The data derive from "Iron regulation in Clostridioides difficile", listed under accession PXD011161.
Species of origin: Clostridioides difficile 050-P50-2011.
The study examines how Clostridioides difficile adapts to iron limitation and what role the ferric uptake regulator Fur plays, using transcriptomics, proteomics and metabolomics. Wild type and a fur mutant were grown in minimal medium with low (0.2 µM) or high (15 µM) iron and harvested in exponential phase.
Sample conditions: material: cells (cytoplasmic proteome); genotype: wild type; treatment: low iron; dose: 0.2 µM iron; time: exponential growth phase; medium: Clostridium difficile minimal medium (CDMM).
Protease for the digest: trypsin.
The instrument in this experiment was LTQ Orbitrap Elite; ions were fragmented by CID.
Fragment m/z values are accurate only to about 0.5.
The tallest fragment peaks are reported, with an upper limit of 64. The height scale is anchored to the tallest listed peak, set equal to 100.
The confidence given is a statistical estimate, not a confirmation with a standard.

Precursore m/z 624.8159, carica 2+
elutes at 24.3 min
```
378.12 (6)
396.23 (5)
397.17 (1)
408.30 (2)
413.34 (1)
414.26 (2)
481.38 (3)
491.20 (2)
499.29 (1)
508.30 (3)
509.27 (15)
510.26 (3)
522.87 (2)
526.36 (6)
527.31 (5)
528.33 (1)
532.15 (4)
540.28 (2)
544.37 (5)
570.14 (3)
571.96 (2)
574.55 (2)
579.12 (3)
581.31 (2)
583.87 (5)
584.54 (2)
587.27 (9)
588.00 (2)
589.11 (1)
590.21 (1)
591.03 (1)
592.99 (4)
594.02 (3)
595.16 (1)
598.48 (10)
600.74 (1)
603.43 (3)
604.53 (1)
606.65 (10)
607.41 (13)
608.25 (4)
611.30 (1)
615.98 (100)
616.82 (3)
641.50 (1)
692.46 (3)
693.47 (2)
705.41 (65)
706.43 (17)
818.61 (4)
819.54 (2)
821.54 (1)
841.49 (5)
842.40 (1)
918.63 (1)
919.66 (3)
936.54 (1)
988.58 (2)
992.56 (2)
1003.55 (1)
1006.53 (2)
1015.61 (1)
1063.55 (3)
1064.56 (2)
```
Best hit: QGGSTIPM[Oxidation]QVSK
Match probability: 0.99
PTMs: oxidation on M8; Theoretical neutral mass: 1247.6180 Da; Explained intensity: 56%; Observed mass: 1247.617 Da
Fragment assignments:
| m/z | ion |
|---|---|
| 705.41 | y6 |
| 818.61 | y7 |
| 919.66 | y8 |
| 1063.55 | y10 |
| 544.37 | b6 |
| 988.58 | y9-18 |
| 414.26 | b5-17 |
| 526.36 | b6-18 |
| 615.98 | precursor-18(2+) |
| 706.43 | y6+i |
| 819.54 | y7+i |
| 1064.56 | y10+i |